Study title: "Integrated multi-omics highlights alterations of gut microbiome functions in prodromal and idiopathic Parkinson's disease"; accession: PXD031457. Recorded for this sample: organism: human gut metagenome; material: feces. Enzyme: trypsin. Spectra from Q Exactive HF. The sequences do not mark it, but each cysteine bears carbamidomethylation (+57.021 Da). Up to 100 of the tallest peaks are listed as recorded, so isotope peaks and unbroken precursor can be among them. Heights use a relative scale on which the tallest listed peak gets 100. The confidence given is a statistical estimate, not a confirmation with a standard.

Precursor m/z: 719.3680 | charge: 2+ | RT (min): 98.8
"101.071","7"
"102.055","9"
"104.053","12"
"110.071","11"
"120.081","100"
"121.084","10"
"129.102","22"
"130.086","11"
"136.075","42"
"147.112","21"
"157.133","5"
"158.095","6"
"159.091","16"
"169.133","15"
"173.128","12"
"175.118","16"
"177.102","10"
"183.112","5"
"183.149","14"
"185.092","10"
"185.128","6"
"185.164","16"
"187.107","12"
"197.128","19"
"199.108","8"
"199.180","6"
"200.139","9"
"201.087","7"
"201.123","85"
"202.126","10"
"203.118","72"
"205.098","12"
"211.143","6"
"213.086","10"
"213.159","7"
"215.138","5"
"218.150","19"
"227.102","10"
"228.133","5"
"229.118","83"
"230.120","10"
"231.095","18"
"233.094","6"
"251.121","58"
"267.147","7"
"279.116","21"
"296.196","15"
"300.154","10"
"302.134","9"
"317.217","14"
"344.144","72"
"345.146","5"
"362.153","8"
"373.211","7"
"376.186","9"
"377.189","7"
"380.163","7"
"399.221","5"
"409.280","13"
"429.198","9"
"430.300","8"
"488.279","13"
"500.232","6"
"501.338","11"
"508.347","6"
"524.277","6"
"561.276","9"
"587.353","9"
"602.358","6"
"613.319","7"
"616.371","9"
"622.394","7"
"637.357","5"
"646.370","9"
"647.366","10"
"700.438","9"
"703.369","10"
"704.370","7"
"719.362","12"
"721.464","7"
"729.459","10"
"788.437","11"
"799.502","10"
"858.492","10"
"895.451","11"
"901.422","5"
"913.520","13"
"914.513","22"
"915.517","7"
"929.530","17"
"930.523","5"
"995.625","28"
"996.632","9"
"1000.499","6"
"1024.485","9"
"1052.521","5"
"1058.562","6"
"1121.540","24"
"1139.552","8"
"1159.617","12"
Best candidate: FMTEAELDALVAK
How sure: confident, 99%
Modified residues: none
Molecular formula: C64H104N14O21S
Theoretical neutral mass: 1436.7221 Da
Explained intensity: 36%
Bond coverage: 10 of 12
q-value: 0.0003
Measured neutral mass: 1436.721 Da
Order taken from the database: F1-M2, E6-L7
Interpreted peaks: y1 = 147.112, y2 = 218.150, y3 = 317.217, y4 = 430.300, y5 = 501.338, y6 = 616.371, y8 = 858.492, y9 = 929.530, y10 = 1058.562, y11 = 1159.617, b2 = 279.116, b3 = 380.163, y1-18 = 129.102, y1-17 = 130.086, y2-18 = 200.139, y2-17 = 201.123, b3-18 = 362.153, a2 = 251.121, parent^2 = 719.362, internal LDA = 300.154, internal TEA = 302.134, internal DALV = 399.221, internal AELD = 429.198, imm E = 102.055, imm M = 104.053, imm F = 120.081, imm F isotope = 121.084, y2-17 isotope = 202.126